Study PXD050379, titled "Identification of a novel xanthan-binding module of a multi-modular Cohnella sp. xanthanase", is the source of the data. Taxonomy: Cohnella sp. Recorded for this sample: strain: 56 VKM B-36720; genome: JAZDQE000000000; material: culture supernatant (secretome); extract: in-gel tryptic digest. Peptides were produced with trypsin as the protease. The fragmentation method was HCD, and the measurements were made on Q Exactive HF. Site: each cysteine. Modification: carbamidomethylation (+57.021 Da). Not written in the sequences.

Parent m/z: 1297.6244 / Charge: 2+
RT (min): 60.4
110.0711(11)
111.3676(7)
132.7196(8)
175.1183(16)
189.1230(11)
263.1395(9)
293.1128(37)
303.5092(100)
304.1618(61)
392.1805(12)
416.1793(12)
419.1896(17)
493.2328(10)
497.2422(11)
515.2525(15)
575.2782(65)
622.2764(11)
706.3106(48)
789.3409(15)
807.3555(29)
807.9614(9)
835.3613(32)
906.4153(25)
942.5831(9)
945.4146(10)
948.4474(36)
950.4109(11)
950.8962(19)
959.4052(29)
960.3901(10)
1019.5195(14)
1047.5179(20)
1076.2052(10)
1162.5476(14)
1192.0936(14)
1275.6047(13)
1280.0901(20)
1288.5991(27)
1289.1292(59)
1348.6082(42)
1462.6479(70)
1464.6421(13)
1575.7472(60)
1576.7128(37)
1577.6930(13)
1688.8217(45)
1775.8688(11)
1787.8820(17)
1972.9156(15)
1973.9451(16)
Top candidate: unassigned
Precursor neutral mass: 2593.234 Da